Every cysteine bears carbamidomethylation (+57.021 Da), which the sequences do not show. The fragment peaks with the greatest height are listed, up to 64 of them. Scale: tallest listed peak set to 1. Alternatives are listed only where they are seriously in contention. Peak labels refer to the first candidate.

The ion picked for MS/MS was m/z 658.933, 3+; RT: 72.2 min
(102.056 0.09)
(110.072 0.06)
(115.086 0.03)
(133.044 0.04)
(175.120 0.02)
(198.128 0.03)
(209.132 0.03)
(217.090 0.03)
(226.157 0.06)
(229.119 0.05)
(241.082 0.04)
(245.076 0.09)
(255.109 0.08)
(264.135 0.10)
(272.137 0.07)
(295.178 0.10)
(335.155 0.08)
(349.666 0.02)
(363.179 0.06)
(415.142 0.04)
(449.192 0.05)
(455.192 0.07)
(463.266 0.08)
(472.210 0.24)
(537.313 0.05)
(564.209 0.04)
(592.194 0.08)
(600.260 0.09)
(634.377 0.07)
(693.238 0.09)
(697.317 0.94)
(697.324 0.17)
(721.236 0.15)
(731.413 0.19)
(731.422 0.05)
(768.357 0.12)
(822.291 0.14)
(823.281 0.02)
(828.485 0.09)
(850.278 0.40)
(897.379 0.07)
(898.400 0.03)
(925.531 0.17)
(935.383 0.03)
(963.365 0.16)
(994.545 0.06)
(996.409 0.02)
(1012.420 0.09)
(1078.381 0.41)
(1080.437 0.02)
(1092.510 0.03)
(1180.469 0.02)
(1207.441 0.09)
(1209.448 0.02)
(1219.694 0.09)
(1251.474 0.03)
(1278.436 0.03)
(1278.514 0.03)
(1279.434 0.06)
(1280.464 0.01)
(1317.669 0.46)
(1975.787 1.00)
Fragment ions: 102.056 immonium E, 110.072 immonium H, 133.044 immonium C(cam), 175.120 y1, 229.119 int. LD, 245.076 int. DE, 255.109 b2-NH3, 272.137 b2, 335.155 y2, 363.179 int. PQH, 415.142 b3-NH3, 472.210 y3, 592.194 b4, 600.260 y4, 693.238 a5, 697.317 y5, 721.236 b5, 768.357 y6, 822.291 a6, 850.278 b6, 963.365 b7, 1012.420 y8, 1078.381 b8, 1207.441 b9
Candidate: DRCCQ(deam)ELDEAPQHCR
ID confidence: 0.99
Modified residues: deamidation on Q5; Formula: C75H119N27O30S3; Calculated mass: 1973.7778 Da; Intensity explained: 51%; Cleavages seen: 12 of 14; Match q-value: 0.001; Neutral mass: 1973.777 Da; Order taken from the database: D1-R2

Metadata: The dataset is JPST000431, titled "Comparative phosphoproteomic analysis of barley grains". The study asks how abscisic acid signalling through protein phosphorylation changes during after-ripening, when barley seed dormancy is lost. Phosphoproteomes of embryos from barley grains were compared. Conditions of this sample: organism: Hordeum vulgare; material: seed embryo; extract: phosphopeptide enrichment (HAMMOC). Proteins were proteolysed with trypsin. Measurements were performed with TripleTOF 5600 as the instrument.